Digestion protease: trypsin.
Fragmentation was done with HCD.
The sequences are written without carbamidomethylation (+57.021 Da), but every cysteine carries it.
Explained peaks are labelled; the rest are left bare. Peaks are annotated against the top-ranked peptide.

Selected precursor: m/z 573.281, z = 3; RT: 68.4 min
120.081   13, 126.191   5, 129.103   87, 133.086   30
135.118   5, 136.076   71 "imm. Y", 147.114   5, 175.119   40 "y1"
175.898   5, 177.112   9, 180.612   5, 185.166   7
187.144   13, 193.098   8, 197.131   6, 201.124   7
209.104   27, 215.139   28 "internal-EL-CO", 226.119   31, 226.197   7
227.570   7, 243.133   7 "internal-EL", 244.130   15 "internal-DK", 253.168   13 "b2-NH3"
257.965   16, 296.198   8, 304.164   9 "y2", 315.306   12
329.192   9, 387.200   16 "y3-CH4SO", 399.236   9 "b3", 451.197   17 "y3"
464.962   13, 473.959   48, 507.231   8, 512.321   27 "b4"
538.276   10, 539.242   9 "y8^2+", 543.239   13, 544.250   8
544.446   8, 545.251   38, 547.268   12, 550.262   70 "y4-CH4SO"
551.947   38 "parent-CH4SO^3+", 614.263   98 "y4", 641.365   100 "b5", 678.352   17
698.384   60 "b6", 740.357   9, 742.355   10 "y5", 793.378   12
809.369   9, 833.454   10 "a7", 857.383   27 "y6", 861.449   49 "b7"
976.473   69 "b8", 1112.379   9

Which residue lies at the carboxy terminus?
The residue is arginine (R).

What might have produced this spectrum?
1. LRELEGYDKYM(ox)ER 99%

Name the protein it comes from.
Leucine-rich repeat-containing protein 57 (LRRC57, Q8N9N7), residues 218 to 230.

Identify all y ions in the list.
y1, y2, y3, y4, y5, y6 and y8.

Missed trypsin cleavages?
Missed cleavage count: 2; located after R2 and K9.